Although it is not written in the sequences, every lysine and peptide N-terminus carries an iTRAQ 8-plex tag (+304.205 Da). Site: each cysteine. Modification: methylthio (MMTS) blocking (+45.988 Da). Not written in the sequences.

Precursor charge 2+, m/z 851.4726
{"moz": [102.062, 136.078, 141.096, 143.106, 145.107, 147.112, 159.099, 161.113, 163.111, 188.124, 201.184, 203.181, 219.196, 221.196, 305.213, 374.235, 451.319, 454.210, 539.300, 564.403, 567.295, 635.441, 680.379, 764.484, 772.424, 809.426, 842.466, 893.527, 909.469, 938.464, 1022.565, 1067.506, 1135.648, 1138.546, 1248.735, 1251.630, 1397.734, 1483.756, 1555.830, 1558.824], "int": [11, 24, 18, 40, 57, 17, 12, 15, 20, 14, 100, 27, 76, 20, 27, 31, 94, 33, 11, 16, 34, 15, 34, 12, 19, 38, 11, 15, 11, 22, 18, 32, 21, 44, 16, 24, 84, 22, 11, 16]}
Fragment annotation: 451.319: y1, 564.403: y2, 635.441: y3, 764.484: y4, 893.527: y5, 1022.565: y6, 1135.648: y7, 1248.735: y8, 454.210: b1, 567.295: b2, 680.379: b3, 809.426: b4, 938.464: b5, 1067.506: b6, 1138.546: b7, 1251.630: b8, 374.235: y4-NH3^2+, 539.300: a2, 842.466: precursor-H2O^2+, 305.213: whole tag
Assignment: CLLEEEAIK
Posterior probability: 99%
Formula: C60[13C]14H128N16[15N]2O22S2
Intensity explained: 47%
Backbone bonds with an ion: 8 of 8
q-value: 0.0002
Order not fixed by the main ion series: none

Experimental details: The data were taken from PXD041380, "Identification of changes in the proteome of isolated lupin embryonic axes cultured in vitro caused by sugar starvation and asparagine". The study covers Lupinus albus and Lupinus mutabilis. For digestion, trypsin was used. Data were collected on Q Exactive.